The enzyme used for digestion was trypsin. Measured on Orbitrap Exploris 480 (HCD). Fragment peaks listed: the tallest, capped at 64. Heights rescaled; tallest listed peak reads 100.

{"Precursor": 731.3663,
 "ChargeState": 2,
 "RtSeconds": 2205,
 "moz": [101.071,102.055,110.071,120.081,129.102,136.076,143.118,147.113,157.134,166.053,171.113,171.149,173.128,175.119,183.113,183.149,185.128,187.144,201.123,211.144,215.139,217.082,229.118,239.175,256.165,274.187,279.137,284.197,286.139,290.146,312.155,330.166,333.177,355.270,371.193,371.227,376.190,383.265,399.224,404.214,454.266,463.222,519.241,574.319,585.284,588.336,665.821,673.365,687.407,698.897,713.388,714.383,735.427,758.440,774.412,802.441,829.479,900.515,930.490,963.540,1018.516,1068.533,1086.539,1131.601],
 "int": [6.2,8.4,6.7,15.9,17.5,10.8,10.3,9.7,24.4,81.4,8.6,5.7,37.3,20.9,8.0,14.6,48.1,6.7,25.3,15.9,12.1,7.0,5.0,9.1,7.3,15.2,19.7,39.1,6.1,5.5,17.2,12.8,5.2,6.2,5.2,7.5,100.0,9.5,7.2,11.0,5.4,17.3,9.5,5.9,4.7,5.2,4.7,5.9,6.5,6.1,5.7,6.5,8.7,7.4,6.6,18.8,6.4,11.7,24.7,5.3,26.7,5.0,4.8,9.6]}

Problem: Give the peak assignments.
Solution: y1 = 166.053, y2 = 279.137, y3 = 376.190, y4 = 463.222, b2 = 185.128, b3 = 284.197, b4 = 383.265, b11 = 1086.539, y1-CH4SO = 102.055, y2-CH4SO = 215.139, y4-CH4SO = 399.224, b11-H2O = 1068.533, a2 = 157.134, a4 = 355.270, imm(Q) = 101.071

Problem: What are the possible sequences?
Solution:
  LAVVSTANQDSPLM(+15.99), high, 99%

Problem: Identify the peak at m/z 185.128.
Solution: The ion b2 accounts for m/z 185.128: the first 2 residues (LA), charge 1+.

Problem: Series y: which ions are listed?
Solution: y1, y2, y3 and y4.

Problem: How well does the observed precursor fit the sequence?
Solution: Theoretical m/z = 731.3663, thus error = 0.0 ppm.